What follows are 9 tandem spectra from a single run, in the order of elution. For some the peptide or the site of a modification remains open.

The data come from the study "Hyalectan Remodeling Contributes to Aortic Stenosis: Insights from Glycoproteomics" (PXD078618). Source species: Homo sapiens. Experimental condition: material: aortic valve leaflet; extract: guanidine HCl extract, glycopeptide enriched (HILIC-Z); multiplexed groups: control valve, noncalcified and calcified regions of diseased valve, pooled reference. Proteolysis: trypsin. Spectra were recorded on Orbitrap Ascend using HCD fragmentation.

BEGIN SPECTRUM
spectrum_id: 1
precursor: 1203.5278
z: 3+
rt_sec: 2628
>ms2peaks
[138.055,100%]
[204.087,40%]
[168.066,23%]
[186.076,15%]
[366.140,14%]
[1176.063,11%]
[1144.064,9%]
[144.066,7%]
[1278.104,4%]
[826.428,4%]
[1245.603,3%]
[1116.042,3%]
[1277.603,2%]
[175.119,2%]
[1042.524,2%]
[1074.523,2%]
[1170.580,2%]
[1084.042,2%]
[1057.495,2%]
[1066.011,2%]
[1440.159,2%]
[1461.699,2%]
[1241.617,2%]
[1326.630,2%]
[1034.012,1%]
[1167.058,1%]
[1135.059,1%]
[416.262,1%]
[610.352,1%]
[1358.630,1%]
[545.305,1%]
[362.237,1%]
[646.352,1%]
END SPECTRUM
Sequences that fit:
1. [TMTpro]-GTFTDC[Carbamidomethyl]ALAN[Glycan:HexNAc4Hex4]M[Oxidation]TEQIR, highly likely, 90%
Calculated monoisotopic mass: 3607.5600 Da
Precursor error: +0.4 ppm
Bond coverage: 10 of 15
Taxon: Homo sapiens
Measured neutral mass: 3607.562 Da
Explained peaks: 175.119 [y1]; 416.262 [y3]; 545.305 [y4]; 646.352 [y5]; 362.237 [b1]; 610.352 [b3]; 826.428 [b5]; 1057.495 [b7]; 1170.580 [b8]; 1241.617 [b9]; 1074.523 [y9-NH3]; 138.055 [HexNAc fragment oxonium]; 144.066 [HexNAc fragment oxonium]; 168.066 [HexNAc-2H2O oxonium]; 186.076 [HexNAc-H2O oxonium]; 204.087 [HexNAc oxonium]; 366.140 [HexHexNAc oxonium]; 1176.063 [Y1²⁺]; 1277.603 [Y2²⁺]; 1358.630 [Y3²⁺]; 1278.104 [Y2²⁺+i]

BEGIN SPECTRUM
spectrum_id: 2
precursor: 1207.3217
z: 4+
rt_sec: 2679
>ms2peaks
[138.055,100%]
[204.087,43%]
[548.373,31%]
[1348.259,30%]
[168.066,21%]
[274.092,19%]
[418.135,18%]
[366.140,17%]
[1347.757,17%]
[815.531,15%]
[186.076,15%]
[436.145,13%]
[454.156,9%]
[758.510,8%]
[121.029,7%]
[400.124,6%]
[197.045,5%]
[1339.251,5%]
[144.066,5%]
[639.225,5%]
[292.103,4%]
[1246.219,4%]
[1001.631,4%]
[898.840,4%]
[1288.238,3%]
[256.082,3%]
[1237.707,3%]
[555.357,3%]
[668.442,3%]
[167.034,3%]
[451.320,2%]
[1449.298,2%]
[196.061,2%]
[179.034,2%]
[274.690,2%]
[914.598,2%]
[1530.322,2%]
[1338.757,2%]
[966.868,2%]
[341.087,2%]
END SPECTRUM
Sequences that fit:
1. [TMTpro]-LHINHNNLTESVGPLPK[TMTpro] plus an N-glycan near 2335 Da; its composition is open, highly likely, 90%
Measured neutral mass: 4825.258 Da
Explained peaks: 451.320 [y1]; 548.373 [y2]; 274.690 [y2²⁺]; 758.510 [y4]; 815.531 [y5]; 914.598 [y6]; 1001.631 [y7]; 555.357 [b2]; 668.442 [b3]; 138.055 [HexNAc fragment oxonium]; 144.066 [HexNAc fragment oxonium]; 168.066 [HexNAc-2H2O oxonium]; 186.076 [HexNAc-H2O oxonium]; 204.087 [HexNAc oxonium]; 366.140 [HexHexNAc oxonium]; 898.840 [Y1³⁺]; 1246.219 [Y0²⁺]; 1347.757 [Y1²⁺]; 1449.298 [Y2²⁺]; 1530.322 [Y3²⁺]; 1348.259 [Y1²⁺+i]

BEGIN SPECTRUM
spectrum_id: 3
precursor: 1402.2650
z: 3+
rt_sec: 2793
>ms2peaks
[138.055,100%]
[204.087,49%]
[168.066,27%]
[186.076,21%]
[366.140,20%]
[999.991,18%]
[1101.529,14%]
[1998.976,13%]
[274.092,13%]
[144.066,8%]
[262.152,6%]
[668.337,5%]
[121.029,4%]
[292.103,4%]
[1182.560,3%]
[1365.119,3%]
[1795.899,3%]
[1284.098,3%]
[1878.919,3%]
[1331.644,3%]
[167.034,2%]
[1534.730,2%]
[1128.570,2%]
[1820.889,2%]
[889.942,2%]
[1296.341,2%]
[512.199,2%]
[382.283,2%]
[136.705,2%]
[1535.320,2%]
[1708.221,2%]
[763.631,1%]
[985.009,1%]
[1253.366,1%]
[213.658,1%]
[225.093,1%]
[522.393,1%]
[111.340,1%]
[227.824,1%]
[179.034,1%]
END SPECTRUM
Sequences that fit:
1. [TMTpro]-FENQTGFPPPDSR, glycosylated (about 2409 Da of glycan, composition uncertain), highly likely, 90%
Measured neutral mass: 4203.773 Da
Explained peaks: 262.152 [y2]; 668.337 [y6]; 1101.529 [y10]; 1128.570 [b7]; 1534.730 [b11]; 138.055 [HexNAc fragment oxonium]; 144.066 [HexNAc fragment oxonium]; 168.066 [HexNAc-2H2O oxonium]; 186.076 [HexNAc-H2O oxonium]; 204.087 [HexNAc oxonium]; 274.092 [NeuAc-H2O oxonium]; 292.103 [NeuAc oxonium]; 366.140 [HexHexNAc oxonium]; 512.199 [HexHexNAcFuc oxonium]; 999.991 [Y1²⁺]; 1182.560 [Y3²⁺]; 1795.899 [Y0]; 1998.976 [Y1]

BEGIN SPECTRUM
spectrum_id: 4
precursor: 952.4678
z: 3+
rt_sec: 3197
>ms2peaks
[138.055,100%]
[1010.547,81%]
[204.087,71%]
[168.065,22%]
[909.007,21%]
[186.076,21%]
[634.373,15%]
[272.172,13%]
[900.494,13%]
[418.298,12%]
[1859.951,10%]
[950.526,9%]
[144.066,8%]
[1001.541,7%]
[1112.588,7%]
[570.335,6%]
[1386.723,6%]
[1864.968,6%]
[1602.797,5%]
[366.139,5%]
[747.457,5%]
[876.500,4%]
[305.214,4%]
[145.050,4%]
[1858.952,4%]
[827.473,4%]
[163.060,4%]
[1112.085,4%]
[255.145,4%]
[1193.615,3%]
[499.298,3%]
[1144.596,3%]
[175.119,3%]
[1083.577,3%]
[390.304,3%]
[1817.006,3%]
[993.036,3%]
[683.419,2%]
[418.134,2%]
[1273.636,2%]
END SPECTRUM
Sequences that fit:
1. [TMTpro]-ITDIEN[Glycan:HexNAc2Hex3Fuc1]GSLANIPR, highly likely, 90%
Calculated monoisotopic mass: 2854.3766 Da
Precursor error: +1.7 ppm
Bond coverage: 10 of 13
Taxon: Homo sapiens
Measured neutral mass: 2854.382 Da
Explained peaks: 175.119 [y1]; 272.172 [y2]; 499.298 [y4]; 570.335 [y5]; 683.419 [y6]; 827.473 [y8]; 418.298 [b1]; 634.373 [b3]; 747.457 [b4]; 876.500 [b5]; 255.145 [y2-NH3]; 390.304 [a1]; 138.055 [HexNAc fragment oxonium]; 144.066 [HexNAc fragment oxonium]; 168.065 [HexNAc-2H2O oxonium]; 186.076 [HexNAc-H2O oxonium]; 204.087 [HexNAc oxonium]; 366.139 [HexHexNAc oxonium]; 909.007 [Y0²⁺]; 1010.547 [Y1²⁺]; 1083.577 [Y1+Fuc²⁺]; 1112.085 [Y2²⁺]; 1817.006 [Y0]; 305.214 [whole tag]; 1112.588 [Y2²⁺+i]

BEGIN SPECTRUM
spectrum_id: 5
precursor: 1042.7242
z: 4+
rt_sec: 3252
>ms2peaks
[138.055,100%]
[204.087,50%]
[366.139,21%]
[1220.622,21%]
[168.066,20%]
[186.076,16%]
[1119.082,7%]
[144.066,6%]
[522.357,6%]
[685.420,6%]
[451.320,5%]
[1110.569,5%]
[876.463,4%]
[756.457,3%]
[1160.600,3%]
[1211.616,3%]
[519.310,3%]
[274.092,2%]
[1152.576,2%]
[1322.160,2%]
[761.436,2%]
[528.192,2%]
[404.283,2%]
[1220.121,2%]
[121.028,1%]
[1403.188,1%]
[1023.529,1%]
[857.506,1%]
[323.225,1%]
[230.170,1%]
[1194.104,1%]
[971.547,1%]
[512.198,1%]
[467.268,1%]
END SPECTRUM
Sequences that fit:
1. [TMTpro]-VDLEDFEN[Glycan:HexNAc4Hex6Fuc1]NTAYAK[TMTpro], highly likely, 90%
Calculated monoisotopic mass: 4166.8432 Da
Precursor error: +5.9 ppm
Bond coverage: 12 of 13
Taxon: Homo sapiens
Measured neutral mass: 4166.868 Da
Explained peaks: 451.320 [y1]; 522.357 [y2]; 685.420 [y3]; 756.457 [y4]; 857.506 [y5]; 971.547 [y6]; 404.283 [b1]; 519.310 [b2]; 761.436 [b4]; 876.463 [b5]; 1023.529 [b6]; 1152.576 [b7]; 138.055 [HexNAc fragment oxonium]; 144.066 [HexNAc fragment oxonium]; 168.066 [HexNAc-2H2O oxonium]; 186.076 [HexNAc-H2O oxonium]; 204.087 [HexNAc oxonium]; 366.139 [HexHexNAc oxonium]; 512.198 [HexHexNAcFuc oxonium]; 528.192 [Hex2HexNAc oxonium]; 1119.082 [Y0²⁺]; 1220.622 [Y1²⁺]; 1322.160 [Y2²⁺]; 1403.188 [Y3²⁺]

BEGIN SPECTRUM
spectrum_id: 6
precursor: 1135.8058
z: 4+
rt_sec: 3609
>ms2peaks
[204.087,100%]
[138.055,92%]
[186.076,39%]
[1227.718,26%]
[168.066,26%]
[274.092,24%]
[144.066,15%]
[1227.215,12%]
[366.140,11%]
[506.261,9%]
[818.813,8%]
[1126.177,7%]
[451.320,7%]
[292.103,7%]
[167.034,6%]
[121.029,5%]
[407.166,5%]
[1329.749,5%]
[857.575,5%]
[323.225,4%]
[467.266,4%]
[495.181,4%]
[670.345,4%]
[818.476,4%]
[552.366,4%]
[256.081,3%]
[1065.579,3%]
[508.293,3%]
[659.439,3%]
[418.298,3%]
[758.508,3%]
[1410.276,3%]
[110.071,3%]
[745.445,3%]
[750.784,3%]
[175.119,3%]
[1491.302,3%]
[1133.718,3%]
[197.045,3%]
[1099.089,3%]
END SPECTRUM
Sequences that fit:
1. [TMTpro]-LLQVVYLHSNNITK[TMTpro] plus an N-glycan near 2288 Da; its composition is open, taking the precursor as the M+2 isotope peak, highly likely, 90%
Measured neutral mass: 4539.194 Da
Explained peaks: 451.320 [y1]; 552.366 [y2]; 418.298 [b1]; 659.439 [b3]; 758.508 [b4]; 857.575 [b5]; 1133.718 [b7]; 138.055 [HexNAc fragment oxonium]; 144.066 [HexNAc fragment oxonium]; 168.066 [HexNAc-2H2O oxonium]; 186.076 [HexNAc-H2O oxonium]; 204.087 [HexNAc oxonium]; 274.092 [NeuAc-H2O oxonium]; 292.103 [NeuAc oxonium]; 366.140 [HexHexNAc oxonium]; 750.784 [Y0³⁺]; 818.476 [Y1³⁺]; 1227.215 [Y1²⁺]; 110.071 [H immonium]; 818.813 [Y1³⁺+i]; 1227.718 [Y1²⁺+i]

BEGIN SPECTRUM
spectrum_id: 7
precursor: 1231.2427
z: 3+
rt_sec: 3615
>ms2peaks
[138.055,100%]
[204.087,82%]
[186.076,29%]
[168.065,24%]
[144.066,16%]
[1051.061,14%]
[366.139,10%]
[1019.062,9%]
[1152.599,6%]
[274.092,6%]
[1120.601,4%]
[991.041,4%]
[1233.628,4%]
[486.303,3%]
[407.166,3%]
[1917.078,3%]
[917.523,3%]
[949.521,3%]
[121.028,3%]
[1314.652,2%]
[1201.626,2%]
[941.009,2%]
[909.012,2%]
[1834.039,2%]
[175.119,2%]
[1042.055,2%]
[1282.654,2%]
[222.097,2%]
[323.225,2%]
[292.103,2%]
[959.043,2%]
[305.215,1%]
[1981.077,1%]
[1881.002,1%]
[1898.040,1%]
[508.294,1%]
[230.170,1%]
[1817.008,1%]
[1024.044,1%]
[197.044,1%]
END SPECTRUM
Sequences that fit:
1. [TMTpro]-M[Oxidation]IEN[Glycan:HexNAc5Hex3NeuAc1]GSLSFLPTLR picked at isotope +1, highly likely, 90%
Calculated monoisotopic mass: 3689.6811 Da
Bond coverage: 3 of 13
Taxon: Homo sapiens
Measured neutral mass: 3690.706 Da (M+1 peak)
Explained peaks: 175.119 [y1]; 486.303 [y4]; 1152.599 [b8]; 508.294 [y9-H2O²⁺]; 1282.654 [b9-NH3]; 138.055 [HexNAc fragment oxonium]; 144.066 [HexNAc fragment oxonium]; 168.065 [HexNAc-2H2O oxonium]; 186.076 [HexNAc-H2O oxonium]; 204.087 [HexNAc oxonium]; 274.092 [NeuAc-H2O oxonium]; 292.103 [NeuAc oxonium]; 366.139 [HexHexNAc oxonium]; 949.521 [Y0²⁺]; 1051.061 [Y1²⁺]; 1233.628 [Y3²⁺]; 1314.652 [Y4²⁺]; 1898.040 [Y0]; 305.215 [whole tag]

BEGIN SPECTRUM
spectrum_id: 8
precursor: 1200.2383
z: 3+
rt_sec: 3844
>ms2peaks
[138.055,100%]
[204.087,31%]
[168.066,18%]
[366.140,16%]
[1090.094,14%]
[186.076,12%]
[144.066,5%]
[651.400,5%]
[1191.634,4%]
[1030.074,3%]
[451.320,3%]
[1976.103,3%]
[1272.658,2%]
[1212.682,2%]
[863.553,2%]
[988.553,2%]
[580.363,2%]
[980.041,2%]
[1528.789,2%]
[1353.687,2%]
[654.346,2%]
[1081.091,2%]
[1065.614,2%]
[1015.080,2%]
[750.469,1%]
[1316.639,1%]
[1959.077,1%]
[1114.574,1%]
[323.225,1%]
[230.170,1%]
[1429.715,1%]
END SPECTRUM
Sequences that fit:
1. [TMTpro]-N[Glycan:HexNAc4Hex5]MTLFSDLVAEK[TMTpro], highly likely, 90%
Calculated monoisotopic mass: 3597.6762 Da
Precursor error: +4.7 ppm
Bond coverage: 7 of 11
Taxon: Homo sapiens
Measured neutral mass: 3597.693 Da
Explained peaks: 451.320 [y1]; 580.363 [y2]; 651.400 [y3]; 750.469 [y4]; 863.553 [y5]; 1065.614 [y7]; 1212.682 [y8]; 138.055 [HexNAc fragment oxonium]; 144.066 [HexNAc fragment oxonium]; 168.066 [HexNAc-2H2O oxonium]; 186.076 [HexNAc-H2O oxonium]; 204.087 [HexNAc oxonium]; 366.140 [HexHexNAc oxonium]; 988.553 [Y0²⁺]; 1090.094 [Y1²⁺]; 1191.634 [Y2²⁺]; 1272.658 [Y3²⁺]; 1353.687 [Y4²⁺]; 1976.103 [Y0]

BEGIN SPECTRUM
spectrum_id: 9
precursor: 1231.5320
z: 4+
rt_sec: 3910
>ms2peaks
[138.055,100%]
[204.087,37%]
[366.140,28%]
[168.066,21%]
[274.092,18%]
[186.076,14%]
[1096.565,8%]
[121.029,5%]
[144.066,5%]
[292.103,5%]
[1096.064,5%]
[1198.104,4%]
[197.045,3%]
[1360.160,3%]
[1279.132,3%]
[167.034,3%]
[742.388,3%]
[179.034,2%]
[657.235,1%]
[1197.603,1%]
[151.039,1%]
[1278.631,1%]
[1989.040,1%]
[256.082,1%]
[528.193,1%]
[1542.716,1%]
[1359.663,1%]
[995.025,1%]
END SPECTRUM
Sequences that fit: no confident match
Measured neutral mass: 4922.099 Da